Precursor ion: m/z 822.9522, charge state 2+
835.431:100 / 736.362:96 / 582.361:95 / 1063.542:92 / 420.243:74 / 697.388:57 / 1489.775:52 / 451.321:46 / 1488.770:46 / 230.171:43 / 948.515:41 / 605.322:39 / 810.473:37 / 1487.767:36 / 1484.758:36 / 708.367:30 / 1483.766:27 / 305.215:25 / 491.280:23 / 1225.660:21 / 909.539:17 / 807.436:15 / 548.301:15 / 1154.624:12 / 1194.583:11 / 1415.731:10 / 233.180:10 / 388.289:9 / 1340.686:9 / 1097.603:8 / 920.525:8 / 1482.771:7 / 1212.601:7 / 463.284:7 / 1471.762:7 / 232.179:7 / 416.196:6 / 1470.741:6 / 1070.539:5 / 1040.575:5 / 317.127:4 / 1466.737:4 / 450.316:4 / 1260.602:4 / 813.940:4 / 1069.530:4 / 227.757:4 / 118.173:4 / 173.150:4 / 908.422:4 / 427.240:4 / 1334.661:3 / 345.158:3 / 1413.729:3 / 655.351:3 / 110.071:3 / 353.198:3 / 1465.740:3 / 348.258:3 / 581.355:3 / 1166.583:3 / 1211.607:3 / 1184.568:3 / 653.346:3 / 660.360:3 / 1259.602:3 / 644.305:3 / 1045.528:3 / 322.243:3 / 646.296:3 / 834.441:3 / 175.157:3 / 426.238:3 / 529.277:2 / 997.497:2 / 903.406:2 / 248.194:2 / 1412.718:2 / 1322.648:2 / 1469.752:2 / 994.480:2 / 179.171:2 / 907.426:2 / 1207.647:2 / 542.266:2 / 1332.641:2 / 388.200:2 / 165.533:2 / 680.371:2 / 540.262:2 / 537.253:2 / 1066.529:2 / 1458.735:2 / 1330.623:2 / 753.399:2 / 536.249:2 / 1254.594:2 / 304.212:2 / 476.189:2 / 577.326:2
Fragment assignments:
- 451.321: y1 +K(tmtpro)
- 582.361: y2 +M
- 697.388: y3 +D
- 810.473: y4 +I
- 909.539: y5 +V
- 1040.575: y6 +M
- 1097.603: y7 +G
- 1154.624: y8 +G
- 1225.660: y9 +A
- 420.243: b1 +(tmtpro)-D
- 491.280: b2 +A
- 548.301: b3 +G
- 605.322: b4 +G
- 736.362: b5 +M
- 835.431: b6 +V
- 948.515: b7 +I
- 1063.542: b8 +D
- 1194.583: b9 +M
- 1207.647: y9-H2O
- 1045.528: b8-H2O
- 463.284: a2
- 577.326: a4
- 708.367: a5
- 807.436: a6
- 920.525: a7
- 1166.583: a9
- 813.940: precursor-H2O^2+
- 317.127: AGGM internal
- 345.158: GGMV internal
- 305.215: whole tag
Peptide call: (tmtpro)-DAGGMVIDMK(tmtpro)
Match confidence: very strong, 99%
Modifications: a TMTpro tag on the N-terminus and a TMTpro tag on K10
Chemical formula: C58[13C]14H123N13[15N]4O21S2
Intensity explained: 66%
Backbone bonds with an ion: 9 of 9
From protein: Nuclear pore complex protein Nup214 (NUP214, P35658)
Order taken from the database: none

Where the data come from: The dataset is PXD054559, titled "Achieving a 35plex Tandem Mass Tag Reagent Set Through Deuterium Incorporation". The sample derives from Homo sapiens. Recorded for this sample: material: cells. Cleavage enzyme: trypsin. Fragmentation = HCD.